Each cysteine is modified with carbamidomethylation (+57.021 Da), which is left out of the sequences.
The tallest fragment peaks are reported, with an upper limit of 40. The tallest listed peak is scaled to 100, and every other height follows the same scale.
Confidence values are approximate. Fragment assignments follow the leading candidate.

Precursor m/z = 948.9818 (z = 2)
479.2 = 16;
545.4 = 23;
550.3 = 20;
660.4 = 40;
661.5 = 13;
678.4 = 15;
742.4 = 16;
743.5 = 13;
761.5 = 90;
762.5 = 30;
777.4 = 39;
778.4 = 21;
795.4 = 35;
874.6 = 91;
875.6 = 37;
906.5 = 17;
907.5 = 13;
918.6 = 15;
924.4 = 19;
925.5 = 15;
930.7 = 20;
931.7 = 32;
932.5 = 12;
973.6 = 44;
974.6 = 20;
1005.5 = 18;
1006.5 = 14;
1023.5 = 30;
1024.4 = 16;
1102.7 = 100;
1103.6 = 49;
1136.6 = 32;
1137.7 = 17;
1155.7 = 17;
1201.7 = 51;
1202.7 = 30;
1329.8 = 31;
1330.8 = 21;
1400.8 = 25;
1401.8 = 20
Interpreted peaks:
545.4  y5
660.4  y6 +D
761.5  y7 +T
874.6  y8 +L
973.6  y9 +V
1102.7  y10 +E
1201.7  y11 +V
1329.8  y12 +Q
1400.8  y13 +A
795.4  b7
924.4  b8 +E
1023.5  b9 +V
1136.6  b10 +L
479.2  b4-H2O
550.3  b5-H2O
678.4  b6-H2O
777.4  b7-H2O
906.5  b8-H2O
1005.5  b9-H2O
661.5  y6 M+1
762.5  y7 M+1
875.6  y8 M+1
974.6  y9 M+1
1024.4  b9 M+1
1103.6  y10 M+1
1137.7  b10 M+1
1202.7  y11 M+1
1330.8  y12 M+1
1401.8  y13 M+1
Best match: EFGYAQVEVLTDSALVR
Reliability: firm
Modifications: none | Elemental formula: C85H133N21O28 | Calculated monoisotopic mass: 1895.9629 Da | Precursor error: -7.3 ppm | Explained intensity: 84% | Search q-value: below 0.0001 | Neutral mass: 1895.949 Da

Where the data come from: The study profiles the proteome of Salmonella enterica serovar Typhimurium cells infected with the giant phage SPN3US. It compares them with an uninfected culture at 20 minutes post infection. Each sample's gel lane was cut into six slices that were analysed separately. Digestion was done with trypsin. Tandem mass spectra were obtained on LTQ Orbitrap Velos. The fragment scans are low resolution (about ±0.5 m/z).